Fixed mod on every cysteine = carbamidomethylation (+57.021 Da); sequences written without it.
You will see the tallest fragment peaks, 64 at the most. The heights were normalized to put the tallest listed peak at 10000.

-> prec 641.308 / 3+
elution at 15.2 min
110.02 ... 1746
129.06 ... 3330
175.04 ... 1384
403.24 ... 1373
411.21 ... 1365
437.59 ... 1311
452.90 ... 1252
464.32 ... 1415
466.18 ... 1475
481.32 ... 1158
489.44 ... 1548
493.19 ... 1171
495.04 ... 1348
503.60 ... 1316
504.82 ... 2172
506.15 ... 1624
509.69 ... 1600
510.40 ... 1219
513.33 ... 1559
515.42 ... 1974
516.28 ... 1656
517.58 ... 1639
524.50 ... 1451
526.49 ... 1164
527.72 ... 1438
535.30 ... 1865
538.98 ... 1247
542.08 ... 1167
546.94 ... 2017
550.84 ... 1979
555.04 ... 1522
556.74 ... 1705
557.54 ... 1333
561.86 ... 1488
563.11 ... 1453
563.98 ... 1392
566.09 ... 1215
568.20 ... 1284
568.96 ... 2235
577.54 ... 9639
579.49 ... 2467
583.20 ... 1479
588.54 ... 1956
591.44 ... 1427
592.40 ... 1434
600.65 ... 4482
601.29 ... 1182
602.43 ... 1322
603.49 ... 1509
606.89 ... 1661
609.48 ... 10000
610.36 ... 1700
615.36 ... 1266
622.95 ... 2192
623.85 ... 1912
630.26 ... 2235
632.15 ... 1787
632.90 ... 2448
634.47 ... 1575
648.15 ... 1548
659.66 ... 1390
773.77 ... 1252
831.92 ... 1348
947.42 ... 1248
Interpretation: KSAEVDSDDTGGSAAQKQK
Estimated probability: 90%
Matched intensity: 12%
Cleavages seen: 6 of 18
Measured neutral mass: 1920.902 Da
Residues whose order the peaks leave open: K1-V5, T10-A14, A15-Q16, K17-K19
Ions assigned: y3 = 403.24, y5 = 602.43, y12(2+) = 603.49, b5 = 515.42, b6 = 630.26, b9 = 947.42, y1-18 = 129.06, y4-18 = 513.33

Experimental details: The sample originates from Mus musculus. Protease for the digest: trypsin. Fragment tolerance: 0.5 m/z.